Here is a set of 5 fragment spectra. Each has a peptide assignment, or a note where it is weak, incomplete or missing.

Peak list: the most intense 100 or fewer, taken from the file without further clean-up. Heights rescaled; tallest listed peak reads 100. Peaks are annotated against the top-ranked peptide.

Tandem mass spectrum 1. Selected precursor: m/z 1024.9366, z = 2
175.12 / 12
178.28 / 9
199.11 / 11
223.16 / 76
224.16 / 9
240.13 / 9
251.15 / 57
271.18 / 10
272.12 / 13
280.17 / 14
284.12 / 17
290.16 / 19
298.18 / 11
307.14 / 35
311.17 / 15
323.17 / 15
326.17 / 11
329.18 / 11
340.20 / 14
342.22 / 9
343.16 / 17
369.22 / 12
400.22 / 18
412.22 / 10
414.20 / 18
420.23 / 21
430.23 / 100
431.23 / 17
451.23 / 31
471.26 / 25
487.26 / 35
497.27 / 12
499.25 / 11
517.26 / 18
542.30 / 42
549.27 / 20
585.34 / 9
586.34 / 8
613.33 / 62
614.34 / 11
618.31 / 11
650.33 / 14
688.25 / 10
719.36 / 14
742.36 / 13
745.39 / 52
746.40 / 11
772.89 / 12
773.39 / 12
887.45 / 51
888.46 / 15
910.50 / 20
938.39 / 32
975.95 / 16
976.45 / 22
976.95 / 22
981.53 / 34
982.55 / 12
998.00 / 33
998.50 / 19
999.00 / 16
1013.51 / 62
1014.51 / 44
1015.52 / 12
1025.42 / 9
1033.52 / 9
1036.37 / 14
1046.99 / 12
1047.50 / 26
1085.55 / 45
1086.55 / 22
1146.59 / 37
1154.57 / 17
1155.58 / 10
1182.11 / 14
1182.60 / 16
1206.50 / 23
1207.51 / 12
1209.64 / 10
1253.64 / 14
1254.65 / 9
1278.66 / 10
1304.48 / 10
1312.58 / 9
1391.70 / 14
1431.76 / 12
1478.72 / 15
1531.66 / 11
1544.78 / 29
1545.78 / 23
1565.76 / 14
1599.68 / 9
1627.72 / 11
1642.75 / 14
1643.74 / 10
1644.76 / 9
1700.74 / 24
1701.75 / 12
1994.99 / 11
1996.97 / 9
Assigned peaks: -
Possible sequences: unknown

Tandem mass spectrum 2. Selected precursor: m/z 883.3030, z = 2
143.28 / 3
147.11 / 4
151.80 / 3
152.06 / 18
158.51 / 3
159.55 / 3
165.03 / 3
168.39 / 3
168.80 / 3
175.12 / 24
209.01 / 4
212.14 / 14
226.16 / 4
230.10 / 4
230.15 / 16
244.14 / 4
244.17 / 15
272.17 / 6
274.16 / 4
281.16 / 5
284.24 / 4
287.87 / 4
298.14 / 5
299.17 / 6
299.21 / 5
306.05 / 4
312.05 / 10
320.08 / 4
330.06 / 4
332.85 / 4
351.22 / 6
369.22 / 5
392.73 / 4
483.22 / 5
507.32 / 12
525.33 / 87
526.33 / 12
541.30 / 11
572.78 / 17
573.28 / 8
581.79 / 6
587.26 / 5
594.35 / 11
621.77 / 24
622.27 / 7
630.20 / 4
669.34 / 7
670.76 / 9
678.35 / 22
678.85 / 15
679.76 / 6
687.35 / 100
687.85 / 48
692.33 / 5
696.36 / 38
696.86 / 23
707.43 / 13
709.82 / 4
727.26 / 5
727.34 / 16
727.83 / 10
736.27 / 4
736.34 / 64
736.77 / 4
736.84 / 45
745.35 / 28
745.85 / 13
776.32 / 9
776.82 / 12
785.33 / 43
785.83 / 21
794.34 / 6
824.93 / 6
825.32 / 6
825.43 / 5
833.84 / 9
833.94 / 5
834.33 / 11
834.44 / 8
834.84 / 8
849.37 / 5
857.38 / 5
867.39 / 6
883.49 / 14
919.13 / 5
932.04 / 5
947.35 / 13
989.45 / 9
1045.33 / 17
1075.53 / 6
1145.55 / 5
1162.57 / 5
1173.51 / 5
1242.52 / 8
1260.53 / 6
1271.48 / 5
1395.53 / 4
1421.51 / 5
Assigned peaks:
m/z 175.12: y1 +R
m/z 525.33: y4 +PPR
m/z 692.33: y5 +S(ph)
m/z 507.32: y4-H2O
m/z 594.35: y5-H3PO4
m/z 707.43: y6-H3PO4
m/z 989.45: y8-H3PO4
m/z 1271.48: y10-H3PO4
m/z 679.76: y11-H3PO4^2
m/z 212.14: b2-H3PO4
m/z 299.17: b3-H3PO4
m/z 834.33: parent-H3PO4^2
m/z 351.22: int(PPR)
m/z 526.33: y4+i
m/z 834.84: parent-H3PO4^2+i
Possible sequences: {"T(ph)KSS(ph)DS(ph)DLS(ph)PPRR": "60%", "TKS(ph)S(ph)DS(ph)DLS(ph)PPRR": "35%"}

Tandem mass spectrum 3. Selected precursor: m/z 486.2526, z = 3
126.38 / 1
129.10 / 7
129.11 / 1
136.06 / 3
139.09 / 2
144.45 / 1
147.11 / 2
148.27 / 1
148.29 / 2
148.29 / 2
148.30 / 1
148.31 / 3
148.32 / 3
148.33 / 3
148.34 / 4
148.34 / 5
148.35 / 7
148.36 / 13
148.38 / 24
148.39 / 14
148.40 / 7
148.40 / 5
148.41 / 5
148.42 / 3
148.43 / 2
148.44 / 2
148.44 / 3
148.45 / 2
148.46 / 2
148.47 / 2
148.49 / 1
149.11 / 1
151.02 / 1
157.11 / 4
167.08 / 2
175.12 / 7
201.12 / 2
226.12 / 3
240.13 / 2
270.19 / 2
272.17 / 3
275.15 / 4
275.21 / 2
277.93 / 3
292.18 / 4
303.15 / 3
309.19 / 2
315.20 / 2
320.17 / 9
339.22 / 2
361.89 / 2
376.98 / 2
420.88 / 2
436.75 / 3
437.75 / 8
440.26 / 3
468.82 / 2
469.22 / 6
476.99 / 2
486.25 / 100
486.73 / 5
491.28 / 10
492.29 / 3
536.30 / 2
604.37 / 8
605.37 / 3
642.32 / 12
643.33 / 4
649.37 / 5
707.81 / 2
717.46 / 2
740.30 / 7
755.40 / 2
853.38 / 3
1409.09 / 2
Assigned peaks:
m/z 147.11: y1 +K
m/z 275.21: y2 +K
m/z 491.28: y4 +SE
m/z 604.37: y5 +L
m/z 717.46: y6 +I
m/z 270.19: b2 +RI
m/z 740.30: b6
m/z 853.38: b7 +I
m/z 129.10: y1-H2O
m/z 339.22: b3-H3PO4
m/z 440.26: b4-H3PO4
m/z 642.32: b6-H3PO4
m/z 755.40: b7-H3PO4
m/z 129.11: a1
m/z 486.25: parent^3
m/z 492.29: y4+i
m/z 605.37: y5+i
m/z 643.33: b6-H3PO4+i
Possible sequences: {"RIS(ph)TSDILSEKK": "65%", "RISTS(ph)DILSEKK": "20%", "RIST(ph)SDILSEKK": "15%"}

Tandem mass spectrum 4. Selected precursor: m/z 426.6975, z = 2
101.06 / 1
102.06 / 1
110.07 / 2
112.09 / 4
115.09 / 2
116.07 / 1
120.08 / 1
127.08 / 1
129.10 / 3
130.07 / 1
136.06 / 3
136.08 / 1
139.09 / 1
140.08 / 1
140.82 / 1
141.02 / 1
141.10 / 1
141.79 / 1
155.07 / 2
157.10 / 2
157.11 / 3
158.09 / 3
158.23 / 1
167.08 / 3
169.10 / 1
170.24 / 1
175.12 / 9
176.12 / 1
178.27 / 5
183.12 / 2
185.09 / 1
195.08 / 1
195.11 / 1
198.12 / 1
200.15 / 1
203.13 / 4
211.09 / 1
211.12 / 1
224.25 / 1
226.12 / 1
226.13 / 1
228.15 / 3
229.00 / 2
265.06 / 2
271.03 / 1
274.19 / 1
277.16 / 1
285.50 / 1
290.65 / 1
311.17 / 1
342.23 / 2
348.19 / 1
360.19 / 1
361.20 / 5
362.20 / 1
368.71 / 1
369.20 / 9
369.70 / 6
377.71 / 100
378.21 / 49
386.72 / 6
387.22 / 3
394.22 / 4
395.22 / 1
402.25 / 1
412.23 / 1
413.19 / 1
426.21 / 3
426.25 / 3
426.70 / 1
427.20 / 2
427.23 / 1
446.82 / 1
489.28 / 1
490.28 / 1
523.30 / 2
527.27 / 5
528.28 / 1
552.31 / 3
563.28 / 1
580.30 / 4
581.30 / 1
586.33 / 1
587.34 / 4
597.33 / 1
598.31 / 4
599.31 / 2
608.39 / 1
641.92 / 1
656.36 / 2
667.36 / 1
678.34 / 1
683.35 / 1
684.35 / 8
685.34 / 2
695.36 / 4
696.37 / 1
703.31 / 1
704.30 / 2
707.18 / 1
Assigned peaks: -
Possible sequences: unassigned

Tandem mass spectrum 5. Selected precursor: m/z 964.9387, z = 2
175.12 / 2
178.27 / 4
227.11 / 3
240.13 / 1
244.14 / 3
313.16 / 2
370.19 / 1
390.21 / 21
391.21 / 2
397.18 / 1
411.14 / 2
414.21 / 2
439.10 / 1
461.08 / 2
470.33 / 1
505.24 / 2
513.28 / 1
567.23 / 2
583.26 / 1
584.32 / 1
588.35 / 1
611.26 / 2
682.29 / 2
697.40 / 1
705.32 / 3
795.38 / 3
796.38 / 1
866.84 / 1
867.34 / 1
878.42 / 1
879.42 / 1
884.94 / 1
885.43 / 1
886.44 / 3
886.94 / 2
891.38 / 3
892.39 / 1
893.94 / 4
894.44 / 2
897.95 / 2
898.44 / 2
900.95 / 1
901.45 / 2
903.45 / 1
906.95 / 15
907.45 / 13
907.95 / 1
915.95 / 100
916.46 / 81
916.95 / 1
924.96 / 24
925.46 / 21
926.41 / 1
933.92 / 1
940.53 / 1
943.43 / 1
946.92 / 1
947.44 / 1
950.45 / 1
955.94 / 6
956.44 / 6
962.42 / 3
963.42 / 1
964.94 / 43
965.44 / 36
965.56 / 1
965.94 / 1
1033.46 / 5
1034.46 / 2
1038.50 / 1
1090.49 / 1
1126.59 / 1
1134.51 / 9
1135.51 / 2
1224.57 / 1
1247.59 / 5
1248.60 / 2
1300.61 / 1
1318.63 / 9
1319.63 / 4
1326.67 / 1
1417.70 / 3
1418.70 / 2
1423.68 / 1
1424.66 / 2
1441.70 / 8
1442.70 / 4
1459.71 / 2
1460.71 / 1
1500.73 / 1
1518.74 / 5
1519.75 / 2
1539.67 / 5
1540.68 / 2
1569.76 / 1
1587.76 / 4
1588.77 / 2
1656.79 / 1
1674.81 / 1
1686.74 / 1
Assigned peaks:
m/z 175.12: y1 +R
m/z 390.21: y4 +GTG
m/z 505.24: y5 +D
m/z 705.32: y7 +AE
m/z 891.38: y9 +GE
m/z 962.42: y10 +A
m/z 1033.46: y11 +A
m/z 1134.51: y12 +T
m/z 1247.59: y13 +L
m/z 1318.63: y14 +A
m/z 1417.70: y15 +V
m/z 1518.74: y16 +T
m/z 244.14: b2 +SR
m/z 411.14: b3 +S(ph)
m/z 611.26: b5 +TV
m/z 682.29: b6 +A
m/z 795.38: b7 +L
m/z 1038.50: b10 +TAA
m/z 1224.57: b12 +GE
m/z 1424.66: b14 +AE
m/z 1539.67: b15 +D
m/z 1300.61: y14-H2O
m/z 1500.73: y16-H2O
m/z 1587.76: y17-H3PO4
m/z 227.11: b2-NH3
m/z 313.16: b3-H3PO4
m/z 414.21: b4-H3PO4
m/z 513.28: b5-H3PO4
m/z 584.32: b6-H3PO4
m/z 697.40: b7-H3PO4
m/z 878.42: b8-H2O
m/z 940.53: b10-H3PO4
m/z 1126.59: b12-H3PO4
m/z 1326.67: b14-H3PO4
m/z 1441.70: b15-H3PO4
m/z 1656.79: b18-H3PO4
m/z 583.26: a5
m/z 915.95: parent-H3PO4^2
m/z 955.94: parent-H2O^2
m/z 964.94: parent^2
m/z 391.21: y4+i
m/z 796.38: b7+i
m/z 879.42: b8-H2O+i
m/z 892.39: y9+i
m/z 916.46: parent-H3PO4^2+i
m/z 916.95: parent-H3PO4^2+2i
m/z 956.44: parent-H2O^2+i
m/z 963.42: y10+i
m/z 965.44: parent^2+i
m/z 965.94: parent^2+2i
m/z 1034.46: y11+i
m/z 1135.51: y12+i
m/z 1248.60: y13+i
m/z 1319.63: y14+i
m/z 1418.70: y15+i
m/z 1442.70: b15-H3PO4+i
m/z 1519.75: y16+i
m/z 1540.68: b15+i
m/z 1588.77: y17-H3PO4+i
Possible sequences: {"SRS(ph)TVALTAAGEAEDGTGR": "95%"}
Mods: phosphorylation on S3 | Monoisotopic mass: 1927.8637 Da | Error: -0.4 ppm

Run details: The study's record names Saccharomyces cerevisiae and Homo sapiens. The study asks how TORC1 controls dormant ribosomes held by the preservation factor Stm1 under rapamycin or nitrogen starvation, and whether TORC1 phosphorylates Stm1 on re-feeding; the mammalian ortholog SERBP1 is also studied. MS used: Orbitrap Fusion Lumos.